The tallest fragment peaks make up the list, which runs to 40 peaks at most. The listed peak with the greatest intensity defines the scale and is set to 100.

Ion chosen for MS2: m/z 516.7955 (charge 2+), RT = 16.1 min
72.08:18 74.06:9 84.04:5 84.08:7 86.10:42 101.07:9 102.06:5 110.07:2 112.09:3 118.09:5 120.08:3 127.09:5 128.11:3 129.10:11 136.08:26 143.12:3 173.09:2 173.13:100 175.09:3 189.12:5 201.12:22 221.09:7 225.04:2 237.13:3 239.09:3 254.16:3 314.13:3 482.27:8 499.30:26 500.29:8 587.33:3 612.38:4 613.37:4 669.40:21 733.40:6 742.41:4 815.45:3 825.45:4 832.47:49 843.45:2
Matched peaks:
173.13 → a2
832.47 → y7
86.10 → imm. L/I
136.08 → imm. Y
499.30 → y4
201.12 → b2
669.40 → y6
72.08 → imm. V
101.07 → imm. Q
74.06 → a1
482.27 → y4-NH3
221.09 → internal YG
84.04 → imm. Q-NH3
118.09 → y1
612.38 → y5
112.09 → imm. R-NH3
254.16 → internal PR
Interpretation: TVYGLPRQV
Probability correct: 0.99
Chemical formula: C47H77N13O13
Matched intensity: 79%
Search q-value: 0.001
Species: Homo sapiens
Neutral mass: 1031.576 Da
Order not fixed by the main ion series: T1-V2, P6-Q8

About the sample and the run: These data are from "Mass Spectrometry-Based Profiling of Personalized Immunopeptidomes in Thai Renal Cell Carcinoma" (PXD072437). Sample from Homo sapiens. Recorded for this sample: material: kidney tumour tissue; clinical group: renal cell carcinoma; extract: HLA class I immunopeptides (W6/32 immunoprecipitation); fraction: 2. A protease was not used on the sample before the peptides were measured. Measurements were performed with Q Exactive HF as the instrument.